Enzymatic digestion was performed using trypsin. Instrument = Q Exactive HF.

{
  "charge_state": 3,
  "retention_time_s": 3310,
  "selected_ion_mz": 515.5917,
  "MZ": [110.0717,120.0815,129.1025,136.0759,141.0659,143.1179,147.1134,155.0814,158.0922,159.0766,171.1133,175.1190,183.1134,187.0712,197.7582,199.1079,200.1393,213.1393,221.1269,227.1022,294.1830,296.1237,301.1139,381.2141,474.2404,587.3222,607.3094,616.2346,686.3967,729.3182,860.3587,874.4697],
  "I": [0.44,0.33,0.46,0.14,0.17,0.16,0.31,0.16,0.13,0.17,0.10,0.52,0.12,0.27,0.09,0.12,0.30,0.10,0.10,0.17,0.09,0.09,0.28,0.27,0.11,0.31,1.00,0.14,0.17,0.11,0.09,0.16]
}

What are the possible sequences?
GENIQEPGIPESFK (99%)

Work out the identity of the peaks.
607.3094 y5
129.1025 y1-H2O
120.0815 imm F
147.1134 y1
301.1139 b3
381.2141 y3
187.0712 b2
159.0766 a2
227.1022 int EP
874.4697 y8
143.1179 int GI-CO
155.0814 int PG
199.1079 int EP-CO
171.1133 int GI
294.1830 y2